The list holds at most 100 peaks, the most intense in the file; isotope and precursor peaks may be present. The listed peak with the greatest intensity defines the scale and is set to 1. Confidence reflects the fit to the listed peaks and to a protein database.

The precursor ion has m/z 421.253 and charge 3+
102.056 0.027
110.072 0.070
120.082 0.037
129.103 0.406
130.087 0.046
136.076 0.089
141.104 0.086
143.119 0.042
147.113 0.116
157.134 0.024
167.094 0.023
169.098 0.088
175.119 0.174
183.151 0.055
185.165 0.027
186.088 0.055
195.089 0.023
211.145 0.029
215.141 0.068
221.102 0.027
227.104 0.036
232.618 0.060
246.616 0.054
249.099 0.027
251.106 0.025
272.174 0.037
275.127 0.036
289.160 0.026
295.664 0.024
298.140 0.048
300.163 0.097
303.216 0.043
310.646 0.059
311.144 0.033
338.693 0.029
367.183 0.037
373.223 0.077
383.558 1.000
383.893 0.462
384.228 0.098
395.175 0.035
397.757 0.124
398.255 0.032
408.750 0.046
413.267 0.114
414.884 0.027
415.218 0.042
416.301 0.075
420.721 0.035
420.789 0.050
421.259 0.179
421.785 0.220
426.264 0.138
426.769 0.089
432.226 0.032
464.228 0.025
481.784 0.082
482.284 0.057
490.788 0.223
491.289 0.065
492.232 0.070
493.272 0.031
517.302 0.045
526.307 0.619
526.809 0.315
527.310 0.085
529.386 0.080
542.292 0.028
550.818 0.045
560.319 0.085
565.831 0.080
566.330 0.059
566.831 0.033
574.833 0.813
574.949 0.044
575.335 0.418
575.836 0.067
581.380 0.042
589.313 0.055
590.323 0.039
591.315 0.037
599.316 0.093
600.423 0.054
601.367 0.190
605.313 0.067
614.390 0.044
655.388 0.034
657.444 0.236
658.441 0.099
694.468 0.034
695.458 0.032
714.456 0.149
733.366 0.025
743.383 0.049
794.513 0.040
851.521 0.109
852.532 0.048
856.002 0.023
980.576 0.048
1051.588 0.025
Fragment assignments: 383.56 [y11 3+], 574.83 [y11 2+], 526.31 [y10 2+], 383.89 [y11 3+ isotope], 575.34 [y11 2+ isotope], 526.81 [y10 2+ isotope], 657.44 [y6], 490.79 [y9 2+], 175.12 [y1], 426.26 [y8 2+], 397.76 [y7 2+], 851.52 [y8], 384.23 [y11 3+ 2nd isotope], 426.77 [y8 2+ isotope], 169.10 [int. PA], 141.10 [int. PA-CO], 527.31 [y10 2+ 2nd isotope], 481.78 [y9-H2O 2+], 529.39 [y4], 565.83 [y11-H2O 2+], 416.30 [y3], 110.07 [immonium H], 575.84 [y11 2+ 2nd isotope], 605.31 [b6], 491.29 [y9 2+ isotope], 566.33 [y11-H2O 2+ isotope], 482.28 [y9-H2O 2+ isotope], 183.15 [a2], 600.42 [y5], 298.14 [int. PAE], 852.53 [y8 isotope], 980.58 [y9], 517.30 [y10-H2O 2+], 303.22 [y2], 794.51 [y7], 367.18 [b8 2+], 566.83 [y11-H2O 2+ 2nd isotope], 398.26 [y7 2+ isotope], 211.15 [b2], 102.06 [immonium E], 733.37 [b8], 195.09 [int. GH], 167.09 [int. GH-CO]
First choice: LPAEGHGALLKR
How sure: very strong, 99%
Elemental formula: C56H96N18O15
Intensity explained: 64%
Cleavages seen: 11 of 11
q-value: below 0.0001

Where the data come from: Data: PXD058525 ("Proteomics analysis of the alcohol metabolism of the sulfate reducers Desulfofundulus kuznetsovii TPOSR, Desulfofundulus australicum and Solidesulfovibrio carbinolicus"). Experimental condition: material: cells; genotype: wild type; treatment: electron donor: methanol; dose: 20 mM; medium: sulfate basal medium with cobalt and vitamin B12; time: mid-exponential phase. The sample was digested using trypsin. The instrument was Orbitrap Exploris 480, and the fragmentation method was HCD.